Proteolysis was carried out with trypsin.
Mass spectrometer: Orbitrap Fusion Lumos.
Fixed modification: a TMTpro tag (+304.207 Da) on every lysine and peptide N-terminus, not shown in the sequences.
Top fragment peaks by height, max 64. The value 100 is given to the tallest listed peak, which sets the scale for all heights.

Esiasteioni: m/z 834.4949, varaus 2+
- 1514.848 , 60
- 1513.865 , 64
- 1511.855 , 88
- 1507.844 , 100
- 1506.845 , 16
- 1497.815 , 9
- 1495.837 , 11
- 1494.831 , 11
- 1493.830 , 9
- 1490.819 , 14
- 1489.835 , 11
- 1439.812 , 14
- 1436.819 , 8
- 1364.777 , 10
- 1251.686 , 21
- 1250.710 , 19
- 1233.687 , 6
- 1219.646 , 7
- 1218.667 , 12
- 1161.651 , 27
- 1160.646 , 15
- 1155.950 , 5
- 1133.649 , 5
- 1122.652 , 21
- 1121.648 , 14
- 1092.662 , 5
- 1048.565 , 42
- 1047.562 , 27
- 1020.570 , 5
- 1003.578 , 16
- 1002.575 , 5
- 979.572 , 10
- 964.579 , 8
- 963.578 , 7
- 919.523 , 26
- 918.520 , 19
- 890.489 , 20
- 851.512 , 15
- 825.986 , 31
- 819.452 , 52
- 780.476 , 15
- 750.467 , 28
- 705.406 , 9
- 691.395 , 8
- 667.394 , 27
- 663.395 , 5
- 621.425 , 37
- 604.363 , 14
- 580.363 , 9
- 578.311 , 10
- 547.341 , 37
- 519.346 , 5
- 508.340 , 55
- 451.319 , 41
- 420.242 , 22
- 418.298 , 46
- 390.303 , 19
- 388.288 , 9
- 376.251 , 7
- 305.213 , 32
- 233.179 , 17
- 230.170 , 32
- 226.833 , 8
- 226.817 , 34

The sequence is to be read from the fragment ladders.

The 2+ precursor ion, m/z 834.4949, has neutral mass 1666.975 Da.

Starting from water plus a proton (19.018), the y series reads from the C-terminus:
y1 451.319: +432.301 = K(+304.21)
y2 508.340: +57.021 = G
y3 621.425: +113.085 = L/I
y4 750.467: +129.042 = E
y6 963.578: +213.111 = a gap that could be G + R, or N + V
y8 1121.648: +158.070 = a gap that could be A + S, or G + T
From the final y ion to the whole peptide (MH+): 546.33 = a gap that could be E + L/I, after taking off the terminal +304.21

We read the b series from the N-terminus, starting from a proton (1.007):
b1 418.298: +417.291 = L/I with the terminal +304.21
b2 547.341: +129.043 = E
b3 604.363: +57.022 = G
b4 705.406: +101.043 = T
b5 819.452: +114.046 = N
b6 918.520: +99.068 = V
b7 1047.562: +129.042 = E
b8 1160.646: +113.084 = L/I
Subtract the last b ion from the whole peptide (MH+, less water): 489.33 = a gap that could be G + K(+304.21)

The peptide assignment is LEGTNVELGK, for which the calculated mass is 1666.975 Da. Note that the steps do not separate L from I.

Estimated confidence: very high
Annotation:
508.340 → y_2
819.452 → b_5
418.298 → b_1
451.319 → y_1
547.341 → b_2
621.425 → y_3
305.213 → whole tag
825.986 → prec-17^2
750.467 → y_4
1047.562 → b_7
390.303 → a_1
918.520 → b_6
1160.646 → b_8
1121.648 → y_8
604.363 → b_3
705.406 → b_4
964.579 → y_6 M+1
963.578 → y_6
519.346 → a_2